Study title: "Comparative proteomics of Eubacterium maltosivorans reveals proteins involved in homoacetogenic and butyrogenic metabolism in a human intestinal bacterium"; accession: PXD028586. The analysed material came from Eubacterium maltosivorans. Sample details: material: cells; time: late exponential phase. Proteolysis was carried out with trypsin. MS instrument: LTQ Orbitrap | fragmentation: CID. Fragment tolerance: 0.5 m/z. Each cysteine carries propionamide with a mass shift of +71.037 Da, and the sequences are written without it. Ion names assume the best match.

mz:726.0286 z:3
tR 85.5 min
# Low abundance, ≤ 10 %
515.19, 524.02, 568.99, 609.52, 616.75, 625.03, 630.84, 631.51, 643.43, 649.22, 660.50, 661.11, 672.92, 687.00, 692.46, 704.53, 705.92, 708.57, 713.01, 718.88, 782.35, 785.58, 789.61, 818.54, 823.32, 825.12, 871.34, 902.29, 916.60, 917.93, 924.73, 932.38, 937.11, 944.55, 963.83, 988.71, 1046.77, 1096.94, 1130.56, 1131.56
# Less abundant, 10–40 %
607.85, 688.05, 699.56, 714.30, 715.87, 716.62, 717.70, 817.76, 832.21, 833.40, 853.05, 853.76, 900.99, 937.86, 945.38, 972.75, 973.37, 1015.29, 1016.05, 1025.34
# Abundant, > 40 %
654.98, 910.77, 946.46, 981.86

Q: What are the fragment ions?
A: y20 2+ 981.86; y20 3+ 654.98; y19 2+ 946.46; y18 2+ 910.77; y17 2+ 853.05; y16 2+ 817.76; y8 832.21; y9 945.38; b11 or b21 2+ 1015.29; y8 M+1 833.40; b14 2+ 672.92; b19 2+ 944.55; b17 2+ 823.32

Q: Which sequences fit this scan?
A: DVAADAADKASDTIDSVKNAAK, 0.99

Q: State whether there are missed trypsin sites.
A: missed=2; after K9 and K18.

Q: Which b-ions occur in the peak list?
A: b14, b17 and b19.

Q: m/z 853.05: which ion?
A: At m/z 853.05 the ion is y17 2+, which denotes the last 17 residues (AADKASDTIDSVKNAAK), charge 2+.

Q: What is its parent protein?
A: YtxH domain-containing protein (CPZ25_016915, A0A4P9CBE9), residues 135 to 156.